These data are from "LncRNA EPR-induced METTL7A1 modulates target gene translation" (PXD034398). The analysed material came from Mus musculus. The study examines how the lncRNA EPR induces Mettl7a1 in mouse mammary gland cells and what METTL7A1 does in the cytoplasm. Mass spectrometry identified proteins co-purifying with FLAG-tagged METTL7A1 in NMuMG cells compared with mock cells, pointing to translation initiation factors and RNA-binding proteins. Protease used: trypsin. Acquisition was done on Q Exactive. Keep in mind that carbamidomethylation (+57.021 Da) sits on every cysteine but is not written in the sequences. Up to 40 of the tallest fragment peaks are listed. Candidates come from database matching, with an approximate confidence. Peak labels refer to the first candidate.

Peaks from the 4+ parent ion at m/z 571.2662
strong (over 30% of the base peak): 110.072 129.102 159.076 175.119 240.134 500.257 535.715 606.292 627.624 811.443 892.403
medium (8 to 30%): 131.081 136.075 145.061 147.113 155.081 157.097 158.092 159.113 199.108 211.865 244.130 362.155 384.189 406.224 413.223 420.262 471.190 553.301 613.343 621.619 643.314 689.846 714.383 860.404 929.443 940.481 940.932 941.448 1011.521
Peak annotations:
| m/z | ion |
|---|---|
| 811.443 | y7+ |
| 627.624 | y18+++ |
| 129.102 | int. VG-CO |
| 500.257 | y4+ |
| 175.119 | y1+ |
| 240.134 | b3-H2O+ |
| 892.403 | y17++ |
| 110.072 | immonium H |
| 159.076 | b2+ |
| 613.343 | y5+ |
| 406.224 | y7++ |
| 860.404 | y17-CH4SO++ |
| 157.097 | int. VG |
| 131.081 | a2+ |
| 155.081 | int. PG |
| 940.481 | y8+ |
| 1011.521 | y9+ |
| 199.108 | int. PT |
| 940.932 | y18++ |
| 158.092 | y1-NH3+ |
| 145.061 | int. GS |
| 714.383 | y6+ |
| 413.223 | y3+ |
| 244.130 | int. SVG |
| 384.189 | b5-H2O+ |
Putative IDs:
- ASVGSPGGSSEAHM[Oxidation]AEPTLSTHR (high, 98%)
Monoisotopic mass: 2281.0393 Da | Error: -1.6 ppm | Matched intensity: 73% | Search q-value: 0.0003 | Source protein: Signal-induced proliferation-associated 1-like protein 3 (Sipa1l3, G3X9J0) | Species: Mus musculus